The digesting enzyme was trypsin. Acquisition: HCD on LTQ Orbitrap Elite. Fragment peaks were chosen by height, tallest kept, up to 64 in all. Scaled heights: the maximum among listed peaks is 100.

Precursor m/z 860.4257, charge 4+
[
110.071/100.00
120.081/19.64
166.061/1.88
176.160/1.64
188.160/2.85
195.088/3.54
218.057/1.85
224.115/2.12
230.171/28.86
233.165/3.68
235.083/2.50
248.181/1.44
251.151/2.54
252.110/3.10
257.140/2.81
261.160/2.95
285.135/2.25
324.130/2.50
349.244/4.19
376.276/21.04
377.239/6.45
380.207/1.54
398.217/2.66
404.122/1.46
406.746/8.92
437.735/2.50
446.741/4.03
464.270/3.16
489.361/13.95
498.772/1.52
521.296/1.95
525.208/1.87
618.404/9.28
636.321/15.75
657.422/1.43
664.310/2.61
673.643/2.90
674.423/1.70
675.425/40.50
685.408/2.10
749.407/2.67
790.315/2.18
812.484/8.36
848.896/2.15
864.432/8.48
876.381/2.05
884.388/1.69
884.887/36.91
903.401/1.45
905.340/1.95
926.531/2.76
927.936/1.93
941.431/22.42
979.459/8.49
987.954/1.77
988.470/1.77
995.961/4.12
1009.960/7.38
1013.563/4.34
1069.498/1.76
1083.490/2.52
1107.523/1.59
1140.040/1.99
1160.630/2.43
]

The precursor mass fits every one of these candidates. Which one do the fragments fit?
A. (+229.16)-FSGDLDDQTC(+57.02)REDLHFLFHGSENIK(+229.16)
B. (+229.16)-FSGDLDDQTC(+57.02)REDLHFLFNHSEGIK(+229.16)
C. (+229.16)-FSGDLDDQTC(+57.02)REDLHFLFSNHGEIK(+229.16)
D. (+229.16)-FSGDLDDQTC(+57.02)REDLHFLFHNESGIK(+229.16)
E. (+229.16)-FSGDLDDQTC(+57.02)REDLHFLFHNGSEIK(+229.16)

Best fit: C
For the b and y ions, the match counts are 18 for A, 19 for B, 23 for C, 18 for D and 19 for E.

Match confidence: 99%
Interpreted peaks: 376.276 is y1; 489.361 is y2; 618.404 is y3; 675.425 is y4; 812.484 is y5; 406.746 is y5 2+; 926.531 is y6; 1013.563 is y7; 1160.630 is y8; 377.239 is b1; 464.270 is b2; 521.296 is b3; 636.321 is b4; 749.407 is b5; 864.432 is b6; 979.459 is b7; 1107.523 is b8; 884.887 is b13 2+; 941.431 is b14 2+; 1009.960 is b15 2+; 673.643 is b15 3+; 1083.490 is b16 2+; 1140.040 is b17 2+; 498.772 is y7-NH3 2+; 876.381 is b13-NH3 2+; 349.244 is a1; 195.088 is int HG; 224.115 is int NH-CO; 233.165 is int FL-CO; 251.151 is int LH; 252.110 is int NH; 257.140 is int HF-CO; 261.160 is int FL; 285.135 is int HF; 324.130 is int HGE; 398.217 is int LHF; 110.071 is immonium H; 120.081 is immonium F; 230.171 is whole tag